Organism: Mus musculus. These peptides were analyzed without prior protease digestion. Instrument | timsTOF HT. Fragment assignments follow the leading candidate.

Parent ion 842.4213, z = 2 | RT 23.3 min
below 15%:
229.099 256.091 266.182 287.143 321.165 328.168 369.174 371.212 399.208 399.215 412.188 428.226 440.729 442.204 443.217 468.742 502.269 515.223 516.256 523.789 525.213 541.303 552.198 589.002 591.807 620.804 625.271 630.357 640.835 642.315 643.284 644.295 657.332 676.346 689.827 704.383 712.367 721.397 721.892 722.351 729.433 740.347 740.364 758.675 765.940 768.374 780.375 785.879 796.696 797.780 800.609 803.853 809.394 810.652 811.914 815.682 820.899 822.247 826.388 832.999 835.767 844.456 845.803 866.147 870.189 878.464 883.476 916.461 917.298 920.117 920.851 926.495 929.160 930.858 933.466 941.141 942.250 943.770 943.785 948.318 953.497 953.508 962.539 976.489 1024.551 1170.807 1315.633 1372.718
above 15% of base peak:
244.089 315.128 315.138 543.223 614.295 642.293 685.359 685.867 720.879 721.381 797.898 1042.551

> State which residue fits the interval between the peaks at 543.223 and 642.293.
The spacing of 99.070 matches valine (V), whose residue mass is 99.068.

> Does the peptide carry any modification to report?
No modification to report.

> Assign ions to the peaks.
502.269 → y_5+
630.357 → y_6+ +K
729.433 → y_7+ +V
1042.551 → y_10+ +PES
685.359 → y_13++ +PMV
720.879 → y_14++ +A
244.089 → b_2+ +NE
315.128 → b_3+ +A
412.188 → b_4+ +P
543.223 → b_5+ +M
642.293 → b_6+ +V
797.898 → b_15++
1024.551 → y_10-H2O+
676.346 → y_13-H2O++
712.367 → y_14-NH3++
525.213 → b_5-H2O+
625.271 → b_6-NH3+
614.295 → a_6+
328.168 → internal PMV
399.208 → internal APMV
428.226 → internal KNQG

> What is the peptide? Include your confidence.
NEAPMVPESVKNQGLA (confident, 99%)

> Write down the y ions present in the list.
y5, y6, y7, y10, y13 and y14.

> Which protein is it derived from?
Microtubule-associated protein 6 (Map6, Q7TSJ2), residues 751 to 766.

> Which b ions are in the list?
b2, b3, b4, b5, b6 and b15.

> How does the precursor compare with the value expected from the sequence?
Theoretical m/z = 842.4222, thus error = -1.0 ppm.